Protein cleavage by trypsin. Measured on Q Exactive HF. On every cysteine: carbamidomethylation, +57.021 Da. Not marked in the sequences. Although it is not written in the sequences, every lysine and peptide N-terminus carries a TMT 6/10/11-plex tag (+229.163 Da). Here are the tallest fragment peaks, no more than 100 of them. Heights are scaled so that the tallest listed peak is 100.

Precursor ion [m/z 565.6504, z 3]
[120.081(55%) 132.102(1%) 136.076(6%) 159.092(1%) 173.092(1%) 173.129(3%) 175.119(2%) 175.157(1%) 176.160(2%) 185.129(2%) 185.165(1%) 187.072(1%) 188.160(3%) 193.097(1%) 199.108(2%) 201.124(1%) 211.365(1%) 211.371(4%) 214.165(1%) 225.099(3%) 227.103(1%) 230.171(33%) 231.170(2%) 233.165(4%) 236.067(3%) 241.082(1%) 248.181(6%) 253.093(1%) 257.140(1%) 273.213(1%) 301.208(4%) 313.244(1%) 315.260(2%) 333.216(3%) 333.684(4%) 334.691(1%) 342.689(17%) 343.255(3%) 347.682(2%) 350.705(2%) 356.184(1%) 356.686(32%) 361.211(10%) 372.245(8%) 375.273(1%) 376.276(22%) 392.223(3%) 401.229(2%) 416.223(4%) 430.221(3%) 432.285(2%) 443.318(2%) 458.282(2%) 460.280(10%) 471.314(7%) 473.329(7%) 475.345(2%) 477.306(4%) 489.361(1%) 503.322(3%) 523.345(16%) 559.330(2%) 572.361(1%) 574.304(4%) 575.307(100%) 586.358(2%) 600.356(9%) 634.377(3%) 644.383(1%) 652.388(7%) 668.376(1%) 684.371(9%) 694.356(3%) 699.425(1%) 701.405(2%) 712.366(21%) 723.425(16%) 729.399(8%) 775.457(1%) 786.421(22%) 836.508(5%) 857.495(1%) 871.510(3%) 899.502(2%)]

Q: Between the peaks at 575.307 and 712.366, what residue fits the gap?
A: The step is 137.059; histidine (H) has residue mass 137.059 and matches it.

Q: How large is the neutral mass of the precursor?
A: 1693.929 Da, from (m/z − 1.00728) × 3.

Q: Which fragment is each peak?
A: F immonium = 120.081; int(IA) = 185.129; int(N(+0.98)H-CO) = 225.099; intact tag = 230.171; int(N(+0.98)H) = 253.093; a1+ = 333.216; b4-H2O++ = 347.682; b4++ = 356.686; b1+ = 361.211; y1+ = 376.276; b5++ = 430.221; a2+ = 432.285; b2+ = 460.280; y2+ = 523.345; b3+ = 575.307; y3-H2O+ = 634.377; y3+ = 652.388; a4+ = 684.371; b4-H2O+ = 694.356; b4+ = 712.366; y4+ = 723.425; y5+ = 836.508

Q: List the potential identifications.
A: MVN(+0.98)HFIAEFK [very high, 99%]